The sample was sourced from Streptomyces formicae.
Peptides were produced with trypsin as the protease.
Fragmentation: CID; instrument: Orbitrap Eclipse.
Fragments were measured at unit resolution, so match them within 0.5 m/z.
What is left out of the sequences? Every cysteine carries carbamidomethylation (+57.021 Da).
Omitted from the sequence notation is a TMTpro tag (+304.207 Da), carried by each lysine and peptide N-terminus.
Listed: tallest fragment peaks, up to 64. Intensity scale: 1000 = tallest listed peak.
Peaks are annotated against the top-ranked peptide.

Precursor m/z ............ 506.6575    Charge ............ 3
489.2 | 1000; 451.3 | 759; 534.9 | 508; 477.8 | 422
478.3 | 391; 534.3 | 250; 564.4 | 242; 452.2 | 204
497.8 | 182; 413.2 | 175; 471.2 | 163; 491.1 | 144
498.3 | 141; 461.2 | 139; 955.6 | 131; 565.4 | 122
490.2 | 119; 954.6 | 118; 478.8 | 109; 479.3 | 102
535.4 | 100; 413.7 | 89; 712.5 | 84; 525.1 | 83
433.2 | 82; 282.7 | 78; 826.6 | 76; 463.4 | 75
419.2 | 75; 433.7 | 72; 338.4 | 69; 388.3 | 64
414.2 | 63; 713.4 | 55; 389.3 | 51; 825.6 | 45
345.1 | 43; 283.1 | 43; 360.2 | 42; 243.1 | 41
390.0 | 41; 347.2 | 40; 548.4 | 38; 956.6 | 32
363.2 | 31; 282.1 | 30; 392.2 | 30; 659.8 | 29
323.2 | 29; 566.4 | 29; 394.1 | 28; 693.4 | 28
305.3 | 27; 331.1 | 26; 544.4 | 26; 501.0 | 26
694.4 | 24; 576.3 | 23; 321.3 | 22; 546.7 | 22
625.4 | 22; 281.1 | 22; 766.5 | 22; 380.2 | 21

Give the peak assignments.
y1 +K: 451.3
y2 +L: 564.4
y3 +E: 693.4
b3 +IFF: 712.5
b4 +L: 825.6
b4 2+: 413.2
b5 +E: 954.6
b5 2+: 478.3
b6 2+ +L: 534.3
y1 isotope: 452.2

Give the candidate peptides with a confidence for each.
* IFFLELK	high, 99%